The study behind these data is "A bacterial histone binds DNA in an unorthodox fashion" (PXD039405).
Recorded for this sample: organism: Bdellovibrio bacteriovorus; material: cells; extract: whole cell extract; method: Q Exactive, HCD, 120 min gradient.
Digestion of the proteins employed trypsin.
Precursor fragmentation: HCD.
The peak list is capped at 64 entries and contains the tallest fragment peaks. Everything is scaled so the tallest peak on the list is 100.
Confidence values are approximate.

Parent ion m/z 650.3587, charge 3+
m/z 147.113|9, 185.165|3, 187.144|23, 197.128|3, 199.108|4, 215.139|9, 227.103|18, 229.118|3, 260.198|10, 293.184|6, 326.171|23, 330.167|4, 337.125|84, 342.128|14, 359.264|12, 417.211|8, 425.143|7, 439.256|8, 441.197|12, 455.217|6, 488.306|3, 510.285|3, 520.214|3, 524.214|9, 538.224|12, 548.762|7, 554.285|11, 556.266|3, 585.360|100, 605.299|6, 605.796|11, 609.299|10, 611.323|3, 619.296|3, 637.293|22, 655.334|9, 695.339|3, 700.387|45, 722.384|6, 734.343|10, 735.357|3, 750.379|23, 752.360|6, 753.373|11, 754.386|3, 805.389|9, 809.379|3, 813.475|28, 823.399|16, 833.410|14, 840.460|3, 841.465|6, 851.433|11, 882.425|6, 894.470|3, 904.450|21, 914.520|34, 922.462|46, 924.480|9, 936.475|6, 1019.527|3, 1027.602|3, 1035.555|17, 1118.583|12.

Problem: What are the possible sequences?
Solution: VN(+0.98)GDHLITALTIDPEVLK
How sure: 0.95

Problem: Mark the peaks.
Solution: y1 at 147.11; int(IT-CO) at 187.14; int(IT-H2O) at 197.13; int(PE-CO) at 199.11; int(IT) at 215.14; int(PE) at 227.10; int(ID) at 229.12; y2 at 260.20; y5^2 at 293.18; int(IDP) at 326.17; int(TID) at 330.17; int(DPE) at 342.13; y3 at 359.26; b8-H2O^2 at 417.21; int(N(+0.98)GDH) at 425.14; int(PEVL) at 439.26; int(DPEV) at 441.20; int(IDPE) at 455.22; y4 at 488.31; b5 at 524.21; y5 at 585.36; a6 at 609.30; b6 at 637.29; y6 at 700.39; b14-H2O^2 at 722.38; b7 at 750.38; y7 at 813.48; b8-H2O at 833.41; b8 at 851.43; a9 at 894.47; b9-H2O at 904.45; y8 at 914.52; b9 at 922.46; y9 at 1027.60; b10 at 1035.56; b11-H2O at 1118.58

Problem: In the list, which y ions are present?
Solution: y1, y2, y3, y4, y5, y6, y7, y8 and y9.

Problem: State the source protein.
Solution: Nucleoid-associated protein B9G79_01025 (B9G79_01025, A0A1Z3N446, Bdellovibrio bacteriovorus), residues 47 to 64.